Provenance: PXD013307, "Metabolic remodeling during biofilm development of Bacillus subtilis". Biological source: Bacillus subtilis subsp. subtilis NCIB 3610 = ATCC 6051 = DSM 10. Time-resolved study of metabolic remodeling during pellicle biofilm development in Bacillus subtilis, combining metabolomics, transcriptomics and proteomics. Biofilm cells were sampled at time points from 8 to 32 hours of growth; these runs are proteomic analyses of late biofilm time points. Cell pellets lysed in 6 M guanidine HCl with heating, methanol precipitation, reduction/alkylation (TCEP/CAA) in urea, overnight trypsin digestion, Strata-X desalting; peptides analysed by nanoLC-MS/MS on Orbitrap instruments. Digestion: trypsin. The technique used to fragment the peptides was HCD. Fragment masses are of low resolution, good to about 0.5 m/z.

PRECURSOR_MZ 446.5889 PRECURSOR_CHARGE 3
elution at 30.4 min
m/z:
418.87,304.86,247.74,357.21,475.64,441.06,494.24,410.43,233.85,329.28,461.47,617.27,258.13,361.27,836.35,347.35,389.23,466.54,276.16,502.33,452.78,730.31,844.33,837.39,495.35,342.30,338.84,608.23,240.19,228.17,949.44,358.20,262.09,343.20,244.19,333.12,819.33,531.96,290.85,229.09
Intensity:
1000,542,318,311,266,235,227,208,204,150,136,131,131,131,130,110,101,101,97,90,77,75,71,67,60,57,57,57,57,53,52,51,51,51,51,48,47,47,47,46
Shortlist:
* RSLHNLDILEK 0.99
Calculated monoisotopic mass: 1336.7463 Da; Precursor mass error: -1.1 ppm; Explained intensity: 73%; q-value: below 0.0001; Source protein: Kinase-associated lipoprotein B (kapB, Q08429); Protein's organism: Bacillus subtilis; Observed mass: 1336.745 Da; Order not shown by the fragments: R1-S2, E10-K11
Marked peaks: 418.87: b(7)++, 304.86: b(5)++, 247.74: b(4)++, 357.21: b(3), 475.64: b(8)++, 494.24: b(4), 329.28: a(3), 617.27: y(5), 258.13: y(2)-H2O, 361.27: b(6)++, 836.35: b(7), 389.23: y(3), 276.16: y(2), 502.33: y(4), 730.31: y(6), 844.33: y(7), 837.39: b(7) 13C, 495.35: b(4) 13C, 608.23: b(5), 949.44: b(8), 358.20: b(3) 13C, 244.19: b(2), 819.33: b(7)-NH3, 531.96: b(9)++